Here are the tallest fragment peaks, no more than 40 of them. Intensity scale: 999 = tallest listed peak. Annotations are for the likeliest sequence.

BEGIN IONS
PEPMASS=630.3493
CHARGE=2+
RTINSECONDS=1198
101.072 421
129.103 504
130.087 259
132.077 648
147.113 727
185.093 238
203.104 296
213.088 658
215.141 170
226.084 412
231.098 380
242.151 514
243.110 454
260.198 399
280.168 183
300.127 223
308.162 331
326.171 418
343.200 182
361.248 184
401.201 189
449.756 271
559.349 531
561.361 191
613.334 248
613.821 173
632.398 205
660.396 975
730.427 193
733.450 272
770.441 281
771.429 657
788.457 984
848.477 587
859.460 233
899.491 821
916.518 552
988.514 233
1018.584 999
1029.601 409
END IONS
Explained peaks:
147.113 → y1+ +K
260.198 → y2+ +I
559.349 → y5+ +GEI
660.396 → y6+ +T
788.457 → y7+ +Q
916.518 → y8+ +Q
1029.601 → y9+ +L
231.098 → b2+ +ET
129.103 → y1-H2O+
130.087 → y1-NH3+
770.441 → y7-H2O+
771.429 → y7-NH3+
899.491 → y8-NH3+
449.756 → y8-H2O++
213.088 → b2-H2O+
326.171 → b3-H2O+
203.104 → a2+
215.141 → internal TL
242.151 → internal LQ
343.200 → internal TLQ
101.072 → imm Q
Top candidate: ETLQQTGEIIK
P(correct): 99%
Modified residues: none; Calculated mass: 1258.6769 Da; Precursor mass error: +5.7 ppm; Share of listed intensity explained: 63%; Backbone bonds with an ion: 7 of 10; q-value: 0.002; Protein match: Chemotaxis protein CheA (GFC01_04640, A0A6N7INS9); Cleavage: one end was not made by the enzyme; Residues whose order the peaks leave open: E1-T2, G7-I9

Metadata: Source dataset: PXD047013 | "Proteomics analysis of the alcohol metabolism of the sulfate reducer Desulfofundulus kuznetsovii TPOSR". The sample was taken from Desulfofundulus sp. TPOSR. Sample details: strain: TPOSR (DSM 110707); genome: GCF_011393055.1; material: cells; treatment: methanol (20 mM) as electron donor; time: mid-exponential phase. The enzyme used for digestion was trypsin. Instrument: Orbitrap Exploris 480, HCD.